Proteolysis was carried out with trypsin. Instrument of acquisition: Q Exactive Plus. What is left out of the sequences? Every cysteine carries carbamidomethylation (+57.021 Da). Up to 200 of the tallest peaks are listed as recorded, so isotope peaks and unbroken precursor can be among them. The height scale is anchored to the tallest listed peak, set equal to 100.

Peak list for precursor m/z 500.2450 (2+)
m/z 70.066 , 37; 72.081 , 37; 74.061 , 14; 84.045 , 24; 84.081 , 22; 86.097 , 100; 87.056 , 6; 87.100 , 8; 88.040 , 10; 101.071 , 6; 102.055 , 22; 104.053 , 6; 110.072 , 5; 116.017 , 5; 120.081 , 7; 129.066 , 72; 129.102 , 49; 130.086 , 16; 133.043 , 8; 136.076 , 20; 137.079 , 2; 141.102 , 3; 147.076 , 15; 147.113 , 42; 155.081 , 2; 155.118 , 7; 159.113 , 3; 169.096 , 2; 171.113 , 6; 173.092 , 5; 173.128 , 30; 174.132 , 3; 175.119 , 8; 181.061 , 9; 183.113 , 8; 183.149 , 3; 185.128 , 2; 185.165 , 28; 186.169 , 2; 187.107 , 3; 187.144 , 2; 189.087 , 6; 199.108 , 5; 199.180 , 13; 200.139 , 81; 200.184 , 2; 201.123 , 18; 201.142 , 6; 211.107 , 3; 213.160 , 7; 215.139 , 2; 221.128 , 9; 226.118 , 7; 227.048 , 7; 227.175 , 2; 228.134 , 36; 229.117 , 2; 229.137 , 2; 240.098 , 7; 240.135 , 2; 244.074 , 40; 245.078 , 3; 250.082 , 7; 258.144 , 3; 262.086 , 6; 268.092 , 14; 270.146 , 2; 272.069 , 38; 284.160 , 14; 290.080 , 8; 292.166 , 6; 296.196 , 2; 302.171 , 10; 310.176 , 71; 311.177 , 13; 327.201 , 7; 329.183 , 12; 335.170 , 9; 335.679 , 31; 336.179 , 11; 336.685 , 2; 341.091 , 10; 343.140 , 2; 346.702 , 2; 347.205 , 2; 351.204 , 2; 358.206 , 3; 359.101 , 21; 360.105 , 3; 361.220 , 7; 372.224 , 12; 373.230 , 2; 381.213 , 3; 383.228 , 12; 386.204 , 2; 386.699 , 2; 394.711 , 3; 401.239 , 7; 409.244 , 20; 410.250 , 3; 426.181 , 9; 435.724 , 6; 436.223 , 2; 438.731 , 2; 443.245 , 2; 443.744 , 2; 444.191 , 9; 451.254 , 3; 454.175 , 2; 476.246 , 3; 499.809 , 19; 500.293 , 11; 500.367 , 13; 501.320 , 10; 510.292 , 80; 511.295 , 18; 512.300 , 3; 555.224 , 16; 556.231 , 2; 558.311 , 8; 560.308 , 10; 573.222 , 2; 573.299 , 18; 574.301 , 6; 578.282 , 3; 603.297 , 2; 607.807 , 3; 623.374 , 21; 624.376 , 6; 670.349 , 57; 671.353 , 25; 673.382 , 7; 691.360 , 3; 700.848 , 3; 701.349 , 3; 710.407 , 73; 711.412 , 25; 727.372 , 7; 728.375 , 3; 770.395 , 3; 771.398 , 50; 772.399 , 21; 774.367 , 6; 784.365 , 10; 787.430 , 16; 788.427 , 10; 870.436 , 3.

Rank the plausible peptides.
ECSITVYK
Probability correct: 99%

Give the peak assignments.
* 72.081 = immonium V
* 74.061 = immonium T
* 84.045 = immonium E-H2O
* 84.081 = immonium K-NH3
* 86.097 = immonium L/I
* 87.100 = immonium L/I iso1
* 102.055 = a1
* 129.102 = y1-H2O
* 130.086 = y1-NH3
* 133.043 = immonium C(cam)
* 136.076 = immonium Y
* 137.079 = immonium Y iso1
* 147.113 = y1
* 262.086 = a2
* 272.069 = b2-H2O
* 284.160 = int(SIT-H2O)
* 290.080 = b2
* 292.166 = y2-H2O
* 302.171 = int(SIT)
* 310.176 = y2
* 311.177 = y2 iso1
* 346.702 = y6-H2O^2
* 359.101 = b3-H2O
* 360.105 = b3-H2O iso1
* 401.239 = int(SITV)
* 409.244 = y3
* 410.250 = y3 iso1
* 435.724 = y7^2
* 436.223 = y7^2 iso1
* 510.292 = y4
* 511.295 = y4 iso1
* 512.300 = y4 iso2
* 623.374 = y5
* 624.376 = y5 iso1
* 710.407 = y6
* 711.412 = y6 iso1
* 870.436 = y7

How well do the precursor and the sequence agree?
Calculation gives m/z 500.2444, hence an error of +1.2 ppm.

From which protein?
phenylalanine--tRNA ligase (NEZAVI_LOCUS9356, A0A9P0MKZ4), residues 167 to 174.